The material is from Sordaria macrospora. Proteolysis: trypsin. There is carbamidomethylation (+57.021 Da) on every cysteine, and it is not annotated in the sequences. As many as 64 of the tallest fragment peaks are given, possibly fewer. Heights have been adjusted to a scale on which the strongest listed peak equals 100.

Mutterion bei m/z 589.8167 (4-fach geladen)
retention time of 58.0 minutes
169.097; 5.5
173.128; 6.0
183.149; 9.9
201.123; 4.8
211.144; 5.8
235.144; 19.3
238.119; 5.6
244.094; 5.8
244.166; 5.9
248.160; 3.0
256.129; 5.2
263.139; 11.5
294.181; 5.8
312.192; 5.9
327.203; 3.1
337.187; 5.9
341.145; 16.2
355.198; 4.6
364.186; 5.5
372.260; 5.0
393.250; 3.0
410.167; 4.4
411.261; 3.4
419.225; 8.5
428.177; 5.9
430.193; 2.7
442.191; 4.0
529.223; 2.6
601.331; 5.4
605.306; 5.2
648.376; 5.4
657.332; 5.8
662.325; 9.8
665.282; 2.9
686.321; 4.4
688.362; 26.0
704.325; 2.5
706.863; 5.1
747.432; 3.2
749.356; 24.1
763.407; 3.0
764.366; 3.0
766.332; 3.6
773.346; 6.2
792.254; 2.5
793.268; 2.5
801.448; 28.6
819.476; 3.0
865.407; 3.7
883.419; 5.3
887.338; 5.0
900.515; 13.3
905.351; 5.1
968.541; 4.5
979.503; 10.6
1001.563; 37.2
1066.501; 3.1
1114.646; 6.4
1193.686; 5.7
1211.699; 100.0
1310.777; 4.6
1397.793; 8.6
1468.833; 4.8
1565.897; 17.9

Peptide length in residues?
It contains 23 residues.

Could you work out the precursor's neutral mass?
2355.238 Da, the result of (m/z minus 1.00728) times 4.

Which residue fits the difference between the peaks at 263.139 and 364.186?
Measured gap 101.047 versus residue mass 101.048: a match to threonine (T).

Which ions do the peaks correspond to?
244.17 [y2 +PK] | 372.26 [y3 +K] | 601.33 [y5 +ND] | 688.36 [y6 +S] | 801.45 [y7 +L] | 900.52 [y8 +V] | 1001.56 [y9 +T] | 1114.65 [y10 +I] | 1211.70 [y11 +P] | 1310.78 [y12 +V] | 1397.79 [y13 +S] | 1468.83 [y14 +A] | 1565.90 [y15 +P] | 263.14 [b2 +VY] | 364.19 [b3 +T] | 704.33 [b7] | 1193.69 [y11-H2O] | 686.32 [b7-H2O] | 773.35 [b8-H2O] | 235.14 [a2] | 169.10 [internal PA] | 173.13 [internal TV-CO] | 183.15 [internal PI-CO] | 201.12 [internal TV] | 211.14 [internal PI] | 238.12 [internal SPA-H2O] | 244.09 [internal AGD] | 256.13 [internal SPA] | 294.18 [internal PIT-H2O] | 312.19 [internal PIT] | 341.15 [internal PAGD] | 355.20 [internal PASV] | 411.26 [internal VPIT] | 428.18 [internal PAGDS] | 430.19 [internal LSND]

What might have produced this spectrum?
VYTPAGDSPASVPITVLSNDKPK
Estimated confidence: 0.99